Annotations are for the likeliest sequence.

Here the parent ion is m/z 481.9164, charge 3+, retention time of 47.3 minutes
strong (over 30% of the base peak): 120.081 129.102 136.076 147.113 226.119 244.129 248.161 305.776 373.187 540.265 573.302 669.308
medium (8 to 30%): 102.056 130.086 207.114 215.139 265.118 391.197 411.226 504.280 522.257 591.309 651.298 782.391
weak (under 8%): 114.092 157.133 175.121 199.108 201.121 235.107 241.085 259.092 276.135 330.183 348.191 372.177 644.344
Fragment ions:
  147.113 y(1)+ +K
  248.161 y(2)+ +T
  411.226 y(3)+ +Y
  540.265 y(4)+ +E
  669.308 y(5)+ +E
  782.391 y(6)+ +L
  244.129 b(2)+ +(+57.02)-VS
  391.197 b(3)+ +F
  504.280 b(4)+ +L
  591.309 b(5)+ +S
  130.086 y(1)-NH3+
  522.257 y(4)-H2O+
  651.298 y(5)-H2O+
  226.119 b(2)-H2O+
  373.187 b(3)-H2O+
  573.302 b(5)-H2O+
  644.344 b(6)-H2O+
  129.102 a(1)+
  201.121 int(LS)
  207.114 int(SF-CO)
  235.107 int(SF)
  259.092 int(EE)
  265.118 int(YT)
  330.183 int(SFL-H2O)
  348.191 int(SFL)
  372.177 int(LEE)
  102.056 imm. E
  120.081 imm. F
  136.076 imm. Y
Ranking:
- (+57.02)-VSFLSALEEYTK	moderate, 75%

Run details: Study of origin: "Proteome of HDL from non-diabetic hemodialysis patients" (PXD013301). The sample under study is from Homo sapiens. Conditions of this sample: material: HDL from plasma; clinical group: hemodialysis, non-diabetic. Proteins were cut into peptides with trypsin. Measurements were performed with Q Exactive as the instrument.